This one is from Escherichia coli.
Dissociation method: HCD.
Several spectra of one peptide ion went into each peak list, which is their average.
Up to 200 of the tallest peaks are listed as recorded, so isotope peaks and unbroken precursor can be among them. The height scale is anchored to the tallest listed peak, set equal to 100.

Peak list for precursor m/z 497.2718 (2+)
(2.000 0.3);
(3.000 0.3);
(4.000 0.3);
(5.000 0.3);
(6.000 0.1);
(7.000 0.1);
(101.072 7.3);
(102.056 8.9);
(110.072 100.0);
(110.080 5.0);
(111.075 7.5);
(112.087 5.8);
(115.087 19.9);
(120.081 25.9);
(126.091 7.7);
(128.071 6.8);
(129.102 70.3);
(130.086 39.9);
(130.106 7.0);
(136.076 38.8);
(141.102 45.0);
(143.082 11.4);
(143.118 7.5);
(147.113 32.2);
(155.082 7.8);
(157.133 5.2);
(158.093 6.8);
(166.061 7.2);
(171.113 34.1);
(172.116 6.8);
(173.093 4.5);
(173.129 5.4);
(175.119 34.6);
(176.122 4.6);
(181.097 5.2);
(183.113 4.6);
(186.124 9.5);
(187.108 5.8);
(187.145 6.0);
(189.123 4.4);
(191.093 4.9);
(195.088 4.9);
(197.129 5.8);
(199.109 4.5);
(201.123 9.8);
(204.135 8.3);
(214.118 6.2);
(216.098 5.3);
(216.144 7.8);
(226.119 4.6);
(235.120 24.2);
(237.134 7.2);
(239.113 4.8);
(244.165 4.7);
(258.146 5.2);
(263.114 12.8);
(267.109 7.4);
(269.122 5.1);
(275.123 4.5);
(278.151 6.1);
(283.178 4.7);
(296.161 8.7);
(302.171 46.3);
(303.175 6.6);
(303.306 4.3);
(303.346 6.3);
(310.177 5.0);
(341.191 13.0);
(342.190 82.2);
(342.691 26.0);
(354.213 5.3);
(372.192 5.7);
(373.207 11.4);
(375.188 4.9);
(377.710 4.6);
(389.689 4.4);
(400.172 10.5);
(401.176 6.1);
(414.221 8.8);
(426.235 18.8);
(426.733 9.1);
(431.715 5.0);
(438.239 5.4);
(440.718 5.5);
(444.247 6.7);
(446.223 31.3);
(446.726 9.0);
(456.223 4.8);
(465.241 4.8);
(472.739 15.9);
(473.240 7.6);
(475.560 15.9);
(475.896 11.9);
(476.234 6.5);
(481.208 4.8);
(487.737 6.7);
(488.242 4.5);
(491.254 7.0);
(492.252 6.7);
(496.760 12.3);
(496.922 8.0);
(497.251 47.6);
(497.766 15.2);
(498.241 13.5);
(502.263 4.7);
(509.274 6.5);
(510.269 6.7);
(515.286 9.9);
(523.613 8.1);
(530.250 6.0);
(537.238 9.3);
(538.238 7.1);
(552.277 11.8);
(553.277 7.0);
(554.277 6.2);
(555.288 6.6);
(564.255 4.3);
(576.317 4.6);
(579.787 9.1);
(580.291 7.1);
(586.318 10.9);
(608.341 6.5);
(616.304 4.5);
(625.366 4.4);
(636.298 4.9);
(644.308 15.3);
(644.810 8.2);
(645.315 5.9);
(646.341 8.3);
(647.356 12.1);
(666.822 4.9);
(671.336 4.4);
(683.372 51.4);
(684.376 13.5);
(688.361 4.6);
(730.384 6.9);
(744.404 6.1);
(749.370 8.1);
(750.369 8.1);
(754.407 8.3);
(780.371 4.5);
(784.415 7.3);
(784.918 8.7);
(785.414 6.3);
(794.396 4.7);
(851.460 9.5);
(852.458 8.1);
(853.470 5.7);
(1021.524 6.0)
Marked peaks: 302.171 y2 | 373.207 y3 | 444.247 y4 | 515.286 y5 | 258.146 y5^2 | 586.318 y6 | 683.372 y7 | 342.190 y7^2 | 754.407 y8 | 377.710 y8^2 | 851.460 y9 | 426.235 y9^2 | 143.082 b2 | 187.108 y1-H2O | 115.087 a2 | 214.118 AAA internal | 303.175 y2 iso1 | 342.691 y7^2 iso1 | 426.733 y9^2 iso1 | 684.376 y7 iso1 | 852.458 y9 iso1 | 853.470 y9 iso2
Likeliest peptide: AAPAPAAAAPK[+58.0055]
Confidence: 0.99
PTMs: carboxymethylation on K11 | Formula: C44H72N12O14 | Theoretical neutral mass: 992.5291 Da | Intensity explained: 23% | Bonds covered: 8 of 10 | Protein: PTS system mannose-specific EIIAB component (manX, P69797) | Protein's organism: Escherichia coli | Stretches of unproven order: P10-K11